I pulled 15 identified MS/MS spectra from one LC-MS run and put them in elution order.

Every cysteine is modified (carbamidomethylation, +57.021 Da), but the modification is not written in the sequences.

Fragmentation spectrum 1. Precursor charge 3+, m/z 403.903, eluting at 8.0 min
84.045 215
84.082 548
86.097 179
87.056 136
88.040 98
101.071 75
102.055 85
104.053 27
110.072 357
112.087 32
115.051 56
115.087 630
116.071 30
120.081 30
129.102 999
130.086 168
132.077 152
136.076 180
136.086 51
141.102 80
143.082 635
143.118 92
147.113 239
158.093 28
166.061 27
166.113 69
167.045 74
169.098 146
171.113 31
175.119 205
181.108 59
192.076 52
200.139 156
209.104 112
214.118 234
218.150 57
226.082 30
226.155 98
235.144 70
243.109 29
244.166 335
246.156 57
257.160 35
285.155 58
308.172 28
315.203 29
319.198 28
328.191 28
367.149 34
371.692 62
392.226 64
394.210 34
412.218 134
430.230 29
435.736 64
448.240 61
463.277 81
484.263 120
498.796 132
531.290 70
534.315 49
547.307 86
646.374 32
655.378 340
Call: AAAAAAKPATAAPK - 90%
PTMs: none | Chemical formula: C53H92N16O16 | Measured neutral mass: 1208.687 Da
Interpreted peaks:
- K-NH3 immonium, 84.082
- a2+, 115.087
- y1-H2O+, 129.102
- y1-NH3+, 130.086
- b2+, 143.082
- y1+, 147.113
- b3+, 214.118
- y2-H2O+, 226.155
- y5-H2O++, 235.144
- y2+, 244.166
- a4+, 257.160
- b4+, 285.155
- y3+, 315.203
- y7++, 328.191
- int(PATAA), 412.218
- y10++, 463.277
- y11++, 498.796
- y12++, 534.315
- y7+, 655.378
Another precursor seems to contribute: NQPSHVVETAK (3+), giving y2+ 218.150, b2+ 243.109, y3+ 319.198, y4+ 448.240, y5+ 547.307, y6+ 646.374

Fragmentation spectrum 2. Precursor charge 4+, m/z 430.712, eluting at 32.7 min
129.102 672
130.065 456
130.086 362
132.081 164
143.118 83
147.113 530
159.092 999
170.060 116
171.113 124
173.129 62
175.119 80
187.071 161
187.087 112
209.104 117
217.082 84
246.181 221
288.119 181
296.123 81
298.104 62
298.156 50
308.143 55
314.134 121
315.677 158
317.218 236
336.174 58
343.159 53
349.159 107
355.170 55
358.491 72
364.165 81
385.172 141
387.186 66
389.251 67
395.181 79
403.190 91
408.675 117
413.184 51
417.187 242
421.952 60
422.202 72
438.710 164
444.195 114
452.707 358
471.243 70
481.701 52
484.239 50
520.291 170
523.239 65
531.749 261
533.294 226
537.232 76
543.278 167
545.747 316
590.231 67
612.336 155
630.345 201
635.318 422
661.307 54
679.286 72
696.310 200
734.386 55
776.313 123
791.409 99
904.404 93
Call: KWDEHHAWPTDAVK - 99%
PTMs: none | Chemical formula: C79H110N22O22 | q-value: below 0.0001 | Taxon: Myxococcus xanthus | Measured neutral mass: 1718.819 Da
Interpreted peaks:
- y1-H2O+, 129.102
- y1-NH3+, 130.086
- int(AV-CO), 143.118
- y1+, 147.113
- W immonium, 159.092
- int(AV), 171.113
- int(DA), 187.071
- int(HA), 209.104
- int(TD), 217.082
- y2+, 246.181
- int(TDA), 288.119
- int(PTD-H2O), 296.123
- b2-NH3+, 298.156
- int(PTD), 314.134
- y6++, 315.677
- y3+, 317.218
- b8+++, 364.165
- int(PTDA), 385.172
- int(TDAV), 387.186
- int(HAW), 395.181
- b6-NH3++, 408.675
- b3-NH3+, 413.184
- b6++, 417.187
- b7-NH3++, 444.195
- b7++, 452.707
- int(PTDAV), 484.239
- y5+, 533.294
- b8-NH3++, 537.232
- b8++, 545.747
- y6-H2O+, 612.336
- y6+, 630.345
- b5-NH3+, 679.286
- b5+, 696.310
- b7+, 904.404

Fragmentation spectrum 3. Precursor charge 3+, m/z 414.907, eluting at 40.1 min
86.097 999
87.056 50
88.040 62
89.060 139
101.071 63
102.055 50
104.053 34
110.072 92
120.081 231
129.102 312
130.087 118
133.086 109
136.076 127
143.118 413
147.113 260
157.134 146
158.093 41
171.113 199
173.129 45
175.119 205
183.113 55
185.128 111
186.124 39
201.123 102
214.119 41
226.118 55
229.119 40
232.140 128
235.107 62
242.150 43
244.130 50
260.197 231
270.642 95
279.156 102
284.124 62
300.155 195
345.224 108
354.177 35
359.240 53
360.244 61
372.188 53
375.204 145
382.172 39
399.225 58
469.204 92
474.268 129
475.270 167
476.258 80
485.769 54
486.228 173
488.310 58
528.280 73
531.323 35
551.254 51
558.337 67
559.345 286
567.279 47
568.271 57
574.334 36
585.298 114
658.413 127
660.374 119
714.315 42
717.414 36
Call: DKQNVVALDIK - 99%
PTMs: none | Chemical formula: C54H95N15O18 | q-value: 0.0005 | Measured neutral mass: 1241.699 Da
Interpreted peaks:
- L/I immonium, 86.097
- N immonium, 87.056
- a1+, 88.040
- Q immonium, 101.071
- y1-H2O+, 129.102
- y1-NH3+, 130.087
- y1+, 147.113
- b2-H2O+, 226.118
- b4-NH3++, 235.107
- b2+, 244.130
- y2+, 260.197
- int(ALD), 300.155
- b3-H2O+, 354.177
- b3+, 372.188
- int(VALD), 399.225
- b4-NH3+, 469.204
- b4+, 486.228
- y4+, 488.310
- y5+, 559.345
- b5-NH3+, 568.271
- b5+, 585.298
- y6+, 658.413

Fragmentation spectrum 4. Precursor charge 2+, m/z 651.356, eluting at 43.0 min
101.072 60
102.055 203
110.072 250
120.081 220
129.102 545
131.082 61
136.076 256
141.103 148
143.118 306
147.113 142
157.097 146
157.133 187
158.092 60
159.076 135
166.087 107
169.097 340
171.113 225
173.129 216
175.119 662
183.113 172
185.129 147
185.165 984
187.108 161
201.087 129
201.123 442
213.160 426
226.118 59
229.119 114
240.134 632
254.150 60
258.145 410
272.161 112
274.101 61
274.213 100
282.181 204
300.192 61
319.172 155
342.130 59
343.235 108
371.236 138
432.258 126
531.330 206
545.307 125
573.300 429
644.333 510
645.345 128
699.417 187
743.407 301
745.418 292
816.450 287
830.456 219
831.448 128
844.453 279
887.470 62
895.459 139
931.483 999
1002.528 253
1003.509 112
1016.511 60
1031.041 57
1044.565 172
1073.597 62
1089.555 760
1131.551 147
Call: VSALSTVAPSVDR - 99%
PTMs: none | Chemical formula: C55H96N16O20 | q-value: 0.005 | Taxon: Myxococcus xanthus | Measured neutral mass: 1300.697 Da
Interpreted peaks:
- y1-NH3+, 158.092
- b2-H2O+, 169.097
- y1+, 175.119
- b2+, 187.108
- b3-H2O+, 240.134
- int(SAL-H2O), 254.150
- b3+, 258.145
- int(SAL), 272.161
- y5+, 573.300
- y6+, 644.333
- y7+, 743.407
- y8+, 844.453
- y9+, 931.483
- y10+, 1044.565
Another precursor seems to contribute: VLSADATVEQIR (2+), giving b2+ 213.160, b3+ 300.192, y4+ 545.307, y6+ 745.418, y9+ 1002.528, y10+ 1089.555

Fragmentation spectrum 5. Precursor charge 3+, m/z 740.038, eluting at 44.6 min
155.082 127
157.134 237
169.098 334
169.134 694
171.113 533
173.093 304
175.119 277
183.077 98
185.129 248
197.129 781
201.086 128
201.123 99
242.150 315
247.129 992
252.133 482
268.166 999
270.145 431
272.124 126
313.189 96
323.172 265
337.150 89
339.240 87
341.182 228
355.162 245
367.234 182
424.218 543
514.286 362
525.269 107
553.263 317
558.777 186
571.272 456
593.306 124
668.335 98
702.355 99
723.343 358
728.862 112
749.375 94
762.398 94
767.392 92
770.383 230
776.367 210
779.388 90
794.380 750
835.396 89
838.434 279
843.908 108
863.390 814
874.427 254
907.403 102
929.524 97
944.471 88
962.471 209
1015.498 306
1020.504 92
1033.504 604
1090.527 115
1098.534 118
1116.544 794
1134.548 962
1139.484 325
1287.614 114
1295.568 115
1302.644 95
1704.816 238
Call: EAATAAAHAPAATPATATEPVAVE - 90%
PTMs: none | Chemical formula: C95H152N26O35 | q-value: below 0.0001 | Taxon: Myxococcus xanthus | Measured neutral mass: 2217.092 Da
Interpreted peaks:
- int(AP), 169.098
- int(PV-CO), 169.134
- int(VA), 171.113
- a2+, 173.093
- b2-H2O+, 183.077
- int(PV), 197.129
- b2+, 201.086
- y2+, 247.129
- int(ATP-H2O), 252.133
- int(PVA), 268.166
- int(ATP), 270.145
- b3+, 272.124
- int(PAAT), 341.182
- b4-H2O+, 355.162
- int(PVAV), 367.234
- y5+, 514.286
- b13-H2O++, 558.777
- int(PATATE), 571.272
- b16++, 702.355
- b8+, 723.343
- b17-H2O++, 728.862
- b9-H2O+, 776.367
- b18-H2O++, 779.388
- b9+, 794.380
- b19-H2O++, 843.908
- b11+, 962.471
- b12-H2O+, 1015.498
- b12+, 1033.504
- b13-H2O+, 1116.544
- b13+, 1134.548
- b15+, 1302.644
- b19+, 1704.816

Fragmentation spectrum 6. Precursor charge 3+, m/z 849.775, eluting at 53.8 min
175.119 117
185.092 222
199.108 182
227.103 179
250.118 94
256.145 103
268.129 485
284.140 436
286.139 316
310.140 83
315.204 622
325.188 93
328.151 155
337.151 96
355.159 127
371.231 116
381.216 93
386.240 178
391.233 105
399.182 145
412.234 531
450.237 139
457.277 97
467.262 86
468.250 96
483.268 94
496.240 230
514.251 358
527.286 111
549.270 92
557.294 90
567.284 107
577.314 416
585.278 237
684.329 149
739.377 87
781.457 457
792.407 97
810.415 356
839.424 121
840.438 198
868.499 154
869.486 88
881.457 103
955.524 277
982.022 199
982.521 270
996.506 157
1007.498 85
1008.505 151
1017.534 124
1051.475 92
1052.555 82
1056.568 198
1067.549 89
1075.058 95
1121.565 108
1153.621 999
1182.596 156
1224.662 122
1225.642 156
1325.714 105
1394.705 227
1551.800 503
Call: PSTLDAPWKPETAPTSSPVQAAPAK - 90%
PTMs: none | Chemical formula: C114H179N29O37 | Measured neutral mass: 2546.303 Da
Interpreted peaks:
- b2+, 185.092
- int(PT), 199.108
- int(PE), 227.103
- int(PW-CO), 256.145
- b3-H2O+, 268.129
- int(PW), 284.140
- b3+, 286.139
- int(PET-H2O), 310.140
- y3+, 315.204
- int(PVQ), 325.188
- int(PET), 328.151
- b4-H2O+, 381.216
- y4+, 386.240
- y8++, 391.233
- int(PWK), 412.234
- y5+, 457.277
- int(PVQAA), 467.262
- b5-H2O+, 496.240
- b5+, 514.251
- b6-H2O+, 567.284
- y12++, 577.314
- int(PWKPET), 739.377
- y8+, 781.457
- y9+, 868.499
- y10+, 955.524
- y19++, 982.022
- y19++ isotope, 982.521
- b9+, 996.506
- y20++, 1017.534
- y11+, 1056.568
- y21++, 1075.058
- y12+, 1153.621
- y13+, 1224.662
- y24++, 1225.642
- y14+, 1325.714
- b13+, 1394.705
- y16+, 1551.800

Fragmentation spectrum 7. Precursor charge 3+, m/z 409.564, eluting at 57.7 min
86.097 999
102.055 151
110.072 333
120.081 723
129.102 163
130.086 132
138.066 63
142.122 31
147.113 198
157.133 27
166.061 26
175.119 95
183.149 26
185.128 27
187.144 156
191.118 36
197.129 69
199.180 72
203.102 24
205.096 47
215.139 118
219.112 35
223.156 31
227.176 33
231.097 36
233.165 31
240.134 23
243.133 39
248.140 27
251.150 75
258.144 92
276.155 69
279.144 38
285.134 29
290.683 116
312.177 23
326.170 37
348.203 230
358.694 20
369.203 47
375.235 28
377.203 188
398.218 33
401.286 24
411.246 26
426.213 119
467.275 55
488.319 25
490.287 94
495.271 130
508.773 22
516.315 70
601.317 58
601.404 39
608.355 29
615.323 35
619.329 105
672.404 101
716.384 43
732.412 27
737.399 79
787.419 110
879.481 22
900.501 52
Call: PLHFLEITEK - 90%
PTMs: none | Chemical formula: C58H91N13O16 | Measured neutral mass: 1225.670 Da
Interpreted peaks:
- L/I immonium, 86.097
- E immonium, 102.055
- H immonium, 110.072
- F immonium, 120.081
- y1-H2O+, 129.102
- y1-NH3+, 130.086
- y1+, 147.113
- a2+, 183.149
- int(TE-CO), 203.102
- int(LH-CO), 223.156
- int(TE), 231.097
- int(LE), 243.133
- b4++, 248.140
- int(LH), 251.150
- y2-H2O+, 258.144
- y2+, 276.155
- int(HF), 285.134
- b3+, 348.203
- b6++, 369.203
- y3+, 377.203
- int(LHF), 398.218
- a4+, 467.275
- y4+, 490.287
- b4+, 495.271
- y8++, 508.773
- y5-H2O+, 601.317
- b5+, 608.355
- y5+, 619.329
- y6+, 732.412
- b6+, 737.399
- y7+, 879.481
Another precursor seems to contribute: ITIIATGFVHR (3+), giving y1+ 175.119, b2+ 215.139, y2+ 312.177, y3+ 411.246, y6+ 716.384, y7+ 787.419, y8+ 900.501

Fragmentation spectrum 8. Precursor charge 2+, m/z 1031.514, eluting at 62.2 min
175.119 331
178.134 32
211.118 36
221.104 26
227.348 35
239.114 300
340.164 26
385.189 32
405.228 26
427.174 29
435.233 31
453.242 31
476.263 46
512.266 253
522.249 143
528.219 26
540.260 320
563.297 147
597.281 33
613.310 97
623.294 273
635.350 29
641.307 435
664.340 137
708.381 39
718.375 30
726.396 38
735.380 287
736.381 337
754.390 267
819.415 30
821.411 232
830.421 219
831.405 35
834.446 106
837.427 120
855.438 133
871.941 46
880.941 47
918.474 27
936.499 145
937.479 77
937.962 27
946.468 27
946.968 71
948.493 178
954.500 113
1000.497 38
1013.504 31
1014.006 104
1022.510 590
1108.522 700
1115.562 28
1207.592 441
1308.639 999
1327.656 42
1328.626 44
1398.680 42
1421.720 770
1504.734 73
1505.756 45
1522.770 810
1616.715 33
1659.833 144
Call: LGMTHTLTVCNVATSAMVR - 99%
PTMs: only the fixed ones | Chemical formula: C85H148N26O27S3 | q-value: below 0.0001 | Taxon: Myxococcus xanthus | Measured neutral mass: 2061.013 Da
Interpreted peaks:
- y1+, 175.119
- int(TH-CO), 211.118
- int(TH-H2O), 221.104
- int(TH), 239.114
- int(THT), 340.164
- b4-H2O+, 385.189
- y3+, 405.228
- int(GMTH), 427.174
- int(THTL), 453.242
- y4+, 476.263
- a5+, 512.266
- b5-H2O+, 522.249
- b5+, 540.260
- y5+, 563.297
- a6+, 613.310
- b6-H2O+, 623.294
- b6+, 641.307
- y6+, 664.340
- a7+, 726.396
- y7+, 735.380
- b7-H2O+, 736.381
- b7+, 754.390
- y15-H2O++, 821.411
- y15++, 830.421
- y8+, 834.446
- b8-H2O+, 837.427
- b8+, 855.438
- y16-H2O++, 871.941
- y16++, 880.941
- b9-H2O+, 936.499
- y17++, 946.468
- y9+, 948.493
- b9+, 954.500
- precursor-H2O++, 1022.510
- y10+, 1108.522
- y11+, 1207.592
- y12+, 1308.639
- b12+, 1327.656
- b13+, 1398.680
- y13+, 1421.720
- y14-NH3+, 1505.756
- y14+, 1522.770
- y15+, 1659.833

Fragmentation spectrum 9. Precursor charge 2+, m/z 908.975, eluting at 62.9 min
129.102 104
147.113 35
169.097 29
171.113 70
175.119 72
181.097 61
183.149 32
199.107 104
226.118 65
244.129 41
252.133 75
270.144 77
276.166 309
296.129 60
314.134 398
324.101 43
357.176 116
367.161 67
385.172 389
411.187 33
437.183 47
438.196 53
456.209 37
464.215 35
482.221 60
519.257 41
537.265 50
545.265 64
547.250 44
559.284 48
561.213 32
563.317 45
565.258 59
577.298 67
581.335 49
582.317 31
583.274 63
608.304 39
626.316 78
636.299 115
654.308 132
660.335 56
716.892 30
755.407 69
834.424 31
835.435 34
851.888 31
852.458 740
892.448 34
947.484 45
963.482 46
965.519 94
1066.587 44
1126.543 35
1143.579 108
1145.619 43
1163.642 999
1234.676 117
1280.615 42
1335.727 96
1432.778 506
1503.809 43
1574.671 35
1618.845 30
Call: PTDAPTAPTLPPLGPDTR - 90%
PTMs: none | Chemical formula: C80H129N21O27 | Measured neutral mass: 1815.935 Da
Interpreted peaks:
- int(AP), 169.097
- a2+, 171.113
- y1+, 175.119
- b2-H2O+, 181.097
- b2+, 199.107
- int(APT-H2O), 252.133
- int(APT), 270.144
- y2+, 276.166
- b3+, 314.134
- a4+, 357.176
- b4-H2O+, 367.161
- b4+, 385.172
- b5-H2O+, 464.215
- b5+, 482.221
- y5+, 545.265
- b6-H2O+, 565.258
- y11++, 582.317
- b6+, 583.274
- a7+, 626.316
- b7-H2O+, 636.299
- b7+, 654.308
- y14++, 716.892
- y7+, 755.407
- y8-NH3+, 835.435
- y8+, 852.458
- b10-H2O+, 947.484
- y10+, 1066.587
- y11-H2O+, 1145.619
- y11+, 1163.642
- y12+, 1234.676
- y13+, 1335.727
- y14+, 1432.778
- y15+, 1503.809
- y16+, 1618.845
Another precursor seems to contribute: DKSDDMYASIDLAMDK (2+), giving y1+ 147.113, b2+ 244.129, b5+ 561.213, y5+ 577.298, y8+ 892.448, y9+ 963.482, y10+ 1126.543, y14+ 1574.671

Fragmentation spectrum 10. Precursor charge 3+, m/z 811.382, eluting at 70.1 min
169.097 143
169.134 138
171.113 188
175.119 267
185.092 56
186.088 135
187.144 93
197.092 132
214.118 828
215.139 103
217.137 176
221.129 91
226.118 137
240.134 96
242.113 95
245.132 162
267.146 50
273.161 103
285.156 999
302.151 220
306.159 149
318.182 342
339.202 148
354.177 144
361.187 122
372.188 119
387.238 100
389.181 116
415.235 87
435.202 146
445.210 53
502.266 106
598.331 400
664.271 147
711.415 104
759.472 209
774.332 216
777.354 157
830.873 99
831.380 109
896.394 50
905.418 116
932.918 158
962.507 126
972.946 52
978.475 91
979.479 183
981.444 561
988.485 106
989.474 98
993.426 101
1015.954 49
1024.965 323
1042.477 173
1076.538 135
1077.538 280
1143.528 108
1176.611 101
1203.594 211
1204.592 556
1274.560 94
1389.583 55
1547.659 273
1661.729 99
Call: VNAVSPGFIGTDMTHQINDEMR - 99%
PTMs: none | Chemical formula: C102H162N30O35S2 | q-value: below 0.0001 | Taxon: Myxococcus xanthus | Measured neutral mass: 2431.124 Da
Interpreted peaks:
- int(AV), 171.113
- y1+, 175.119
- int(SP), 185.092
- int(NA), 186.088
- b2-NH3+, 197.092
- b2+, 214.118
- int(SPG), 242.113
- b3-H2O+, 267.146
- b3+, 285.156
- int(PGF), 302.151
- y2+, 306.159
- int(GFI), 318.182
- int(NAVS), 372.188
- y6++, 389.181
- int(PGFI), 415.235
- y3+, 435.202
- y5+, 664.271
- y13++, 774.332
- y6+, 777.354
- y14++, 830.873
- y14++ isotope, 831.380
- y7+, 905.418
- y16++, 932.918
- y17++, 981.444
- y18-H2O++, 1015.954
- y18++, 1024.965
- y8+, 1042.477
- y9+, 1143.528
- y10+, 1274.560
- y11+, 1389.583
- y13+, 1547.659

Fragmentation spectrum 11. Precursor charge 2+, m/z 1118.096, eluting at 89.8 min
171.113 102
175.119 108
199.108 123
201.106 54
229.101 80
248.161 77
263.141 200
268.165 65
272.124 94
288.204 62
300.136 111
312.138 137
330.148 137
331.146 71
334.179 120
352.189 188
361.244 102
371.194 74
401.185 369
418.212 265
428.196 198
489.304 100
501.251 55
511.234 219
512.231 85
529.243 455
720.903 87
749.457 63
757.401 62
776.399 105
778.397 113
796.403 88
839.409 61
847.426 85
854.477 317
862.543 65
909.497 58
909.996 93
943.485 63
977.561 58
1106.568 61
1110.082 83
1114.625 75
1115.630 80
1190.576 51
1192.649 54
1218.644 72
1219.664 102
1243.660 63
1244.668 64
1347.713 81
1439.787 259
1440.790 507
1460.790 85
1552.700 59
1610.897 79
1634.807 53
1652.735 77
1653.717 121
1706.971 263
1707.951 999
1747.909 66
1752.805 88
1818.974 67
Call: TPMAQPGLPVEHDLFIQLTK - 99%
PTMs: none | Chemical formula: C102H163N25O29S | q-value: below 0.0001 | Taxon: Myxococcus xanthus | Measured neutral mass: 2234.177 Da
Interpreted peaks:
- a2+, 171.113
- b2+, 199.108
- y2+, 248.161
- int(PGL), 268.165
- int(PMA), 300.136
- b3-H2O+, 312.138
- b3+, 330.148
- y3+, 361.244
- b4+, 401.185
- int(PMAQ), 428.196
- y4+, 489.304
- a5+, 501.251
- b5-H2O+, 511.234
- b5+, 529.243
- y6+, 749.457
- b8-H2O+, 778.397
- b8+, 796.403
- y7+, 862.543
- y16-NH3++, 909.497
- y16-NH3++ isotope, 909.996
- y8+, 977.561
- y9+, 1114.625
- y9+ isotope, 1115.630
- y10+, 1243.660
- y10+ isotope, 1244.668
- y12+, 1439.787

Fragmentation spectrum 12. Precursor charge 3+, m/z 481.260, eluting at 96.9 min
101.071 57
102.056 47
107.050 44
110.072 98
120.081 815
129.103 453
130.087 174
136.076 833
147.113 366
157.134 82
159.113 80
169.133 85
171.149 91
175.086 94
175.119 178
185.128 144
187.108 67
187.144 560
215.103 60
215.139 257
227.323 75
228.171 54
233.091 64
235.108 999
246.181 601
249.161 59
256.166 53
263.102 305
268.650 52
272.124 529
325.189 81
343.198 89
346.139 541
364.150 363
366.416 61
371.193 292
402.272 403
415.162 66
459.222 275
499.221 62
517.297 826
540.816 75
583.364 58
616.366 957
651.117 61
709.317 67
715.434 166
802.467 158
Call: DFTLYSVVDGVVK - 99%
PTMs: none | Chemical formula: C67H104N14O21 | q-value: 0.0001 | Taxon: Myxococcus xanthus | Measured neutral mass: 1440.758 Da
Interpreted peaks:
- F immonium, 120.081
- y1-H2O+, 129.103
- y1-NH3+, 130.087
- Y immonium, 136.076
- y1+, 147.113
- int(SV-CO), 159.113
- int(SV), 187.108
- int(TL-CO), 187.144
- int(VD), 215.103
- int(TL), 215.139
- y2-H2O+, 228.171
- a2+, 235.108
- y2+, 246.181
- int(GVV), 256.166
- b2+, 263.102
- int(VDG), 272.124
- b3-H2O+, 346.139
- b3+, 364.150
- int(VVDG), 371.193
- y4+, 402.272
- b4-H2O+, 459.222
- y5+, 517.297
- y6+, 616.366
- b6-H2O+, 709.317
- y7+, 715.434
- y8+, 802.467

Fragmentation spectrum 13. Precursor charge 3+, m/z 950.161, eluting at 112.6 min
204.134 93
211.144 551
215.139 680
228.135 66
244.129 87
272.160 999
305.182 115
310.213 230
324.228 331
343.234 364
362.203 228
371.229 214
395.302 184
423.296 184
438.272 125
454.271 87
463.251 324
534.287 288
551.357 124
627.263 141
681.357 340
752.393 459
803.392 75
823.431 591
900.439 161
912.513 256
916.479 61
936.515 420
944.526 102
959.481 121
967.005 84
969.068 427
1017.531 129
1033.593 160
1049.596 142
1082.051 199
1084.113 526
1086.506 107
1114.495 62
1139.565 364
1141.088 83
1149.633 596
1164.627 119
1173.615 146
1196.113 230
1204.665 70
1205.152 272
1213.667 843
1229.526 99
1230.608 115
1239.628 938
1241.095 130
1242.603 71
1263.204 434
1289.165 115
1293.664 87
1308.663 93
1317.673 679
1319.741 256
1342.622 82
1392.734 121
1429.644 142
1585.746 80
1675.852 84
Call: TLGVSLDETTRPADVEDILAAFATGTGK - 99%
PTMs: none | Chemical formula: C123H202N32O45 | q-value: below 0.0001 | Taxon: Myxococcus xanthus | Measured neutral mass: 2847.461 Da
Interpreted peaks:
- y2+, 204.134
- b2+, 215.139
- int(GVS), 244.129
- b3+, 272.160
- y3+, 305.182
- a4+, 343.234
- y4+, 362.203
- b4+, 371.229
- y5+, 463.251
- y6+, 534.287
- int(PADVED), 627.263
- y7+, 681.357
- y8+, 752.393
- y9+, 823.431
- b17++, 900.439
- y27+++, 916.479
- y10+, 936.515
- y19++, 967.005
- y20++, 1017.531
- y11+, 1049.596
- y21++, 1082.051
- y22++, 1139.565
- y12+, 1164.627
- b11+, 1173.615
- y23++, 1196.113
- y24-H2O++, 1230.608
- y24++, 1239.628
- y25++, 1289.165
- y13+, 1293.664
- y26-H2O++, 1308.663
- y26++, 1317.673
- y14+, 1392.734
- y17+, 1675.852

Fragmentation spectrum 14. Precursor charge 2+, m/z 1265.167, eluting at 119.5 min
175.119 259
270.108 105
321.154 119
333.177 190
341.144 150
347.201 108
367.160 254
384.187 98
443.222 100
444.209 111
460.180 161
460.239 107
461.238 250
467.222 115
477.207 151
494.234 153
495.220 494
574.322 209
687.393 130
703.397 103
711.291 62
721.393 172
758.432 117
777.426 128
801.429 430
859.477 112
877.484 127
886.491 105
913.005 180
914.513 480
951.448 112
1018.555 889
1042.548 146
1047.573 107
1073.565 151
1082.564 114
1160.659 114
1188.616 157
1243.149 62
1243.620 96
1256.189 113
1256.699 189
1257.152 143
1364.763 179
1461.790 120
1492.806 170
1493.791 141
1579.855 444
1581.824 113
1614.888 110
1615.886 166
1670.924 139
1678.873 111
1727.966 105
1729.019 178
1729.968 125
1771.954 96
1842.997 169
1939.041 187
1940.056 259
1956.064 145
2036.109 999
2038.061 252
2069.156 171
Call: PGPNQPPYVSGAGFLNLVNLFATR - 90%
PTMs: none | Chemical formula: C117H177N31O32 | Measured neutral mass: 2528.319 Da
Interpreted peaks:
- y1+, 175.119
- y3+, 347.201
- b5-NH3+, 477.207
- b5+, 494.234
- y6-H2O+, 703.397
- y6+, 721.393
- y19++, 1018.555
- y20-H2O++, 1073.565
- y20++, 1082.564
- y10+, 1160.659
- y12+, 1364.763
- y14+, 1492.806
- y15+, 1579.855
- y18+, 1939.041
- y18+ isotope, 1940.056
- y19+, 2036.109

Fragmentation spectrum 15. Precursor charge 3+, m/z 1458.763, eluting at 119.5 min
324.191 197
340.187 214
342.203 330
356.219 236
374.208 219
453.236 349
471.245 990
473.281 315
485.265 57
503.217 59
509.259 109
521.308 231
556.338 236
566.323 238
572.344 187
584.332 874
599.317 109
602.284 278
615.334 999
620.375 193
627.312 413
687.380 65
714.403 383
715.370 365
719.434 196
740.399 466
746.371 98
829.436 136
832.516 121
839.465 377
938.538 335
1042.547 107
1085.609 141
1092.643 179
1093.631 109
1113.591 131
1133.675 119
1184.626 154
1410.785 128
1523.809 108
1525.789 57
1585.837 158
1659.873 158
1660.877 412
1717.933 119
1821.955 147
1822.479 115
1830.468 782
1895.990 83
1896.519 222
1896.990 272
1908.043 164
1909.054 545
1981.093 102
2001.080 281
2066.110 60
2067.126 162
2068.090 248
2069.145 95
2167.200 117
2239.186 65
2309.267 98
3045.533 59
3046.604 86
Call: EVIELMPELPAAATELVESITHPGHLADLIAANVDVPIEEK - 90%
PTMs: none | Chemical formula: C195H317N47O64S | Measured neutral mass: 4373.267 Da
Interpreted peaks:
- b3-H2O+, 324.191
- int(PEL), 340.187
- b3+, 342.203
- int(IEL), 356.219
- b4-H2O+, 453.236
- b4+, 471.245
- a5+, 556.338
- b5-H2O+, 566.323
- b5+, 584.332
- y5+, 615.334
- a6+, 687.380
- y6+, 714.403
- b6+, 715.370
- y7+, 829.436
- y9+, 1042.547
- y10+, 1113.591
- y11+, 1184.626
- y13+, 1410.785
- y32++, 1660.877
- b35-H2O++, 1821.955
- y35++, 1830.468
- y36++, 1895.990
- y19+, 2001.080
- y21+, 2239.186

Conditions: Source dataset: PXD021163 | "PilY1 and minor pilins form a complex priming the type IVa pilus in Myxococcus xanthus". Organism(s): Myxococcus xanthus DK 1622. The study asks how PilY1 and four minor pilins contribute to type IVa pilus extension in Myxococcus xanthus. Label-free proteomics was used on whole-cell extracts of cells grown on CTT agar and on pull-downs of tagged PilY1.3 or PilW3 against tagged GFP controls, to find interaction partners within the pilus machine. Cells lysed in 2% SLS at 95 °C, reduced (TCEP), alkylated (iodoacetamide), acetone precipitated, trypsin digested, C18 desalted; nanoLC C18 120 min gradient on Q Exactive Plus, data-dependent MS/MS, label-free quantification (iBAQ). Conditions of this sample: strain: DK1622 derivative. enzyme=trypsin.